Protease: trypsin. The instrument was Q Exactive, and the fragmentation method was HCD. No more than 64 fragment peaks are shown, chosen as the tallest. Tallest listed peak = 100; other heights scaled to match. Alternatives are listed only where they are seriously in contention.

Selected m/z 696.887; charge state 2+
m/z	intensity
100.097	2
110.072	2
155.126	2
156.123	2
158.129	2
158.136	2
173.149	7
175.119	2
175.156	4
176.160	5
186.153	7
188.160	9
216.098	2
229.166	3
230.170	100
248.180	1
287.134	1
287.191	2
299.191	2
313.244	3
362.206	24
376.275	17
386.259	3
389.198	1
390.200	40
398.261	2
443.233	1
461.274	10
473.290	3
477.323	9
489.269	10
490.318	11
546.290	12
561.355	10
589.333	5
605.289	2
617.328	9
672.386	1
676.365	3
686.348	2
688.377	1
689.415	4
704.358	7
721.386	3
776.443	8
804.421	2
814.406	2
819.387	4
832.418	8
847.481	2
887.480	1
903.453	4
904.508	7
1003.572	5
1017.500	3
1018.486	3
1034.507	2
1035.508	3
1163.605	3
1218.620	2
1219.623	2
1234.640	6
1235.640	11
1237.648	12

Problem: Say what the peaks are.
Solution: y1 +K[TMT6plex] at 376.275, y2 +N at 490.318, y3 +A at 561.355, y4 +Q at 689.415, y5 +S at 776.443, y6 +A at 847.481, y7 +G at 904.508, y8 +V at 1003.572, b1 +[TMT6plex]-C[Carbamidomethyl] at 390.200, b2 +V at 489.269, b3 +G at 546.290, b4 +A at 617.328, b5 +S at 704.358, b6 +Q at 832.418, b7 +A at 903.453, b8 +N at 1017.500, y2-17 at 473.290, y4-17 at 672.386, y7-17 at 887.480, b5-18 at 686.348, b6-18 at 814.406, a1 at 362.206, a2 at 461.274, a4 at 589.333, a5 at 676.365, a6 at 804.421, p-17(2+) at 688.377, internal-SQ at 216.098, internal-ASQ at 287.134, intact tag at 230.170

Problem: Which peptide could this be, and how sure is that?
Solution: [TMT6plex]-C[Carbamidomethyl]VGASQANK[TMT6plex]
Confidence: confident